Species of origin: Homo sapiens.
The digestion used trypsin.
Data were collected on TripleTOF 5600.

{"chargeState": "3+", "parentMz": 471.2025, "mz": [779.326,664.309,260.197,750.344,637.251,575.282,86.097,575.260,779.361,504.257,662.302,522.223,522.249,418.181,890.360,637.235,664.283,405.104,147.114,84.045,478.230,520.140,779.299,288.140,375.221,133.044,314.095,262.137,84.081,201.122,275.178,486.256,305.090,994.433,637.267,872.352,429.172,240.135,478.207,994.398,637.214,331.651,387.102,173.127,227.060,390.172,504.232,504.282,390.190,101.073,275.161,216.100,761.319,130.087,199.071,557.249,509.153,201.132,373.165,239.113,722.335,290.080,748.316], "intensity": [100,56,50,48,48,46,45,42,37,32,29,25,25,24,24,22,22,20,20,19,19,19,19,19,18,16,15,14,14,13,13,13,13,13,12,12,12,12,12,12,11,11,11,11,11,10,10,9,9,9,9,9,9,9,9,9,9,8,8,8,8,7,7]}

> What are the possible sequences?
LSGC(+57.02)SQDC(+57.02)EDLK
Assignment confidence: very high, 99%
Alternatives: none found

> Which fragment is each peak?
147.114 is y(1) | 260.197 is y(2) | 375.221 is y(3) | 504.257 is y(4) | 664.309 is y(5) | 779.326 is y(6) | 390.172 is y(6)²⁺ | 994.398 is y(8) | 201.122 is b(2) | 418.181 is b(4) | 130.087 is y(1)-NH3 | 486.256 is y(4)-H2O | 761.319 is y(6)-H2O | 890.360 is y(7)-NH3 | 240.135 is b(3)-H2O | 173.127 is a(2) | 305.090 is int. SGC(+57.02) | 84.045 is immonium E-H2O | 84.081 is immonium K-NH3 | 86.097 is immonium L/I | 101.073 is immonium Q | 133.044 is immonium C(cam)